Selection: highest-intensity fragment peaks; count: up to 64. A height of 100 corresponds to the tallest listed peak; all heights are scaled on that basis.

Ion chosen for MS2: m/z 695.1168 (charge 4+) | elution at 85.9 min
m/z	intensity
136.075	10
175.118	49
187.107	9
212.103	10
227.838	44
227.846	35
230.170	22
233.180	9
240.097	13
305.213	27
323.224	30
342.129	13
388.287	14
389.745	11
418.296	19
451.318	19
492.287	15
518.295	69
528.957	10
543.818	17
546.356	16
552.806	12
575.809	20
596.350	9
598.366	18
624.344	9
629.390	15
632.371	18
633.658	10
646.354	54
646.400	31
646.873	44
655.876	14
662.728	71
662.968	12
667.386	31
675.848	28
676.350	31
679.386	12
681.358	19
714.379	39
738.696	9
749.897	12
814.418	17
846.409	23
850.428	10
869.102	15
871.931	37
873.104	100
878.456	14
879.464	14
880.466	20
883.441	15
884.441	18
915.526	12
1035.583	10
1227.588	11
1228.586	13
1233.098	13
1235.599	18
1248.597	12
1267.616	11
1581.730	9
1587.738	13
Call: (+304.21)-LQQQQRPEDAEDGAEGGGK(+304.21)R
Match confidence: fairly confident, 90%
PTMs: a TMTpro tag on the N-terminus and a TMTpro tag on K19
Chemical formula: C102[13C]14H191N33[15N]4O41
Theoretical neutral mass: 2776.4349 Da
Precursor error: +1.1 ppm
Source protein: RNA cytosine C(5)-methyltransferase NSUN2 (NSUN2, Q08J23)
Position in protein: 10-29
Organism: Homo sapiens
Residues whose order the peaks leave open: Q3-R6, P7-D9, G13-E15, G16-K19
Matched peaks:
ion	m/z
y1	175.12
y5^2+	389.75
y8	1035.58
y8^2+	518.30
y9^2+	575.81
y11^2+	675.85
y14^2+	846.41
b1	418.30
b2	546.36
b6^2+	543.82
b9^2+	714.38
b10^2+	749.90
b11^2+	814.42
b12^2+	871.93
int. PED	342.13
cleaved tag	305.21
y11^2+ M+1	676.35

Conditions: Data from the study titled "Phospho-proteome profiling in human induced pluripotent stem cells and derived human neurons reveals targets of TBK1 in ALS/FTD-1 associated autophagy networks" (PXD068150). The origin of the sample is Homo sapiens. Conditions of this sample: method: TMTpro 18-plex, Orbitrap HCD MS2. The enzyme used for digestion was trypsin. How were the ions fragmented? By HCD.